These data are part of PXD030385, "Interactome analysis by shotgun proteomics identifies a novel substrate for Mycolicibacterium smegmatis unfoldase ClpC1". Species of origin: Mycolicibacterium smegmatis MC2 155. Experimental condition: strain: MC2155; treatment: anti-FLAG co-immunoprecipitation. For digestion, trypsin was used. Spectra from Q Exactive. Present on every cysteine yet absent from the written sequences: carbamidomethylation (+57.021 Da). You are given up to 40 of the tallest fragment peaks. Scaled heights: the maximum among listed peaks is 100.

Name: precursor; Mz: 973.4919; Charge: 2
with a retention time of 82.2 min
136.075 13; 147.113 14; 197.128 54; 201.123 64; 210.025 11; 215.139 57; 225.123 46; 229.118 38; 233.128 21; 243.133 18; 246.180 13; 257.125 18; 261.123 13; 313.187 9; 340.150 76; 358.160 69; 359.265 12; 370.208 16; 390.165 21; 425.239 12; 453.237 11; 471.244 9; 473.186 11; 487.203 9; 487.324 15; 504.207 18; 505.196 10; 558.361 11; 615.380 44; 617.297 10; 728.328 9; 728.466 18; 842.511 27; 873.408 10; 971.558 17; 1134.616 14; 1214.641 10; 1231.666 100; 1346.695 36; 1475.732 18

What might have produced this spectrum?
EIDLEDPYENLGAQLVK (99%)

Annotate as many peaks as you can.
1231.666 = y11; 340.150 = b3-H2O; 358.160 = b3; 201.123 = int(ID-CO); 215.139 = a2; 225.123 = b2-H2O; 615.380 = y6; 229.118 = int(ID); 1346.695 = y12; 842.511 = y8; 233.128 = int(PY-CO); 390.165 = int(PYE); 1475.732 = y13; 243.133 = b2; 728.466 = y7; 504.207 = int(PYEN); 257.125 = int(GAQ); 971.558 = y9; 370.208 = int(LGAQ); 487.324 = y4; 1134.616 = y10; 147.113 = y1; 246.180 = y2; 136.075 = Imm-Y; 261.123 = int(PY); 359.265 = y3; 453.237 = b4-H2O; 558.361 = y5; 473.186 = int(DLED); 505.196 = int(EDPY); 1214.641 = y11-NH3; 471.244 = b4; 313.187 = int(AQL)